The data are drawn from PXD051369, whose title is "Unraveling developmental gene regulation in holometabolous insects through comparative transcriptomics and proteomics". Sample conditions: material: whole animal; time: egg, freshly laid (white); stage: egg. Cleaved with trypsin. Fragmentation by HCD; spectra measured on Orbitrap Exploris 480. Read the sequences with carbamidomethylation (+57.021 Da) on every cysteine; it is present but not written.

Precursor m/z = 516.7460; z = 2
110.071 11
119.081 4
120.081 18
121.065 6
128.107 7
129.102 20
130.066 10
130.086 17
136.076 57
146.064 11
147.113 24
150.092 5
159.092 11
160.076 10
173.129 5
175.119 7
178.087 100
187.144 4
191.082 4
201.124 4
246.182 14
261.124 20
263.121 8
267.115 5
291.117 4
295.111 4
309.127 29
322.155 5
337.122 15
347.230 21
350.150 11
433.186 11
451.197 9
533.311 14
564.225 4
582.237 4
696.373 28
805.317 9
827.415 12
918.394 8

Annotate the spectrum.
ion	m/z
y1	147.113
y2	246.182
y3	347.230
y4	533.311
y5	696.373
y6	827.415
b2	337.122
y1-H2O	129.102
y1-NH3	130.086
a1	178.087
a2	309.127
internal TV-CO	173.129
internal TV	201.124
internal MY-CO	267.115
internal MY	295.111
internal YW-CO	322.155
internal YW	350.150
internal YWT-H2O	433.186
internal YWT	451.197
internal MYWT	582.237
Y immonium	136.076
W immonium	159.092

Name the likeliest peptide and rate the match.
{"[Acetyl]-YMYWTVK": "high"}

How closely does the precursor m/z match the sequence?
The error is -1.2 ppm, given a calculated m/z of 516.7466.

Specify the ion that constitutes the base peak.
The identity of the m/z 178.087 peak is a1: the first residue (Y), charge 1+, minus CO.

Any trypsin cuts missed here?
The peptide contains none.